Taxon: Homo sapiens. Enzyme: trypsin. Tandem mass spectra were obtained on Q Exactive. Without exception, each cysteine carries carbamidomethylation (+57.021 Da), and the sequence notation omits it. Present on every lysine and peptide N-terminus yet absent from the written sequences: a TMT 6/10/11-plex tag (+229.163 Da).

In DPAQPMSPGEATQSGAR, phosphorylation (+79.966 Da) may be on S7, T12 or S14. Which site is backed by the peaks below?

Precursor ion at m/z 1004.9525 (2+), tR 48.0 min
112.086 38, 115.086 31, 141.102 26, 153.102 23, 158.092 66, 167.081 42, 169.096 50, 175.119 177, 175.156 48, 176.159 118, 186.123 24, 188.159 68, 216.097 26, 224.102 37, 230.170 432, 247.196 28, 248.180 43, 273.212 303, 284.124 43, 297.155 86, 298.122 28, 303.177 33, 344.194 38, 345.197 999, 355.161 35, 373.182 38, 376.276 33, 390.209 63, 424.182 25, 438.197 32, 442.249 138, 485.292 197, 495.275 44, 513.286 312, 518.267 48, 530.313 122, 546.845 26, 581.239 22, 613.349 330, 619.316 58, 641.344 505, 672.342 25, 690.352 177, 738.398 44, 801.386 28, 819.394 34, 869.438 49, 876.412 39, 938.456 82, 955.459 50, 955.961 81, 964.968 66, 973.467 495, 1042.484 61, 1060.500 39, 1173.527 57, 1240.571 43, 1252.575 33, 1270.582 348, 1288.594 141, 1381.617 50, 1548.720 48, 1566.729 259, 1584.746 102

The site is S7: DPAQPMS[Phospho]PGEATQSGAR. When tested against y6 at 619.316, y7 at 690.352 and y10 at 973.467, the placement at S7 holds and the placement at T12 does not. Checked against y4 at 390.209, y7 at 690.352 and y10 at 973.467: S7 fits, no fit for S14.

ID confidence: secure, 99%
What each peak is: 175.119 -> y1 | 303.177 -> y3 | 390.209 -> y4 | 518.267 -> y5 | 619.316 -> y6 | 690.352 -> y7 | 819.394 -> y8 | 876.412 -> y9 | 973.467 -> y10 | 345.197 -> b1 | 442.249 -> b2 | 513.286 -> b3 | 641.344 -> b4 | 738.398 -> b5 | 869.438 -> b6 | 158.092 -> y1-NH3 | 373.182 -> y4-NH3 | 672.342 -> y7-H2O | 801.386 -> y8-H2O | 955.459 -> y10-H2O | 1042.484 -> y11-H3PO4 | 1173.527 -> y12-H3PO4 | 1270.582 -> y13-H3PO4 | 1566.729 -> y16-H3PO4 | 495.275 -> b3-H2O | 938.456 -> b7-H3PO4 | 485.292 -> a3 | 613.349 -> a4 | 955.961 -> precursor-H3PO4 2+ | 141.102 -> int PA-CO | 169.096 -> int PA | 216.097 -> int QS | 284.124 -> int PGE | 297.155 -> int PAQ | 355.161 -> int PGEA | 112.086 -> R-NH3 immonium | 230.170 -> cleaved tag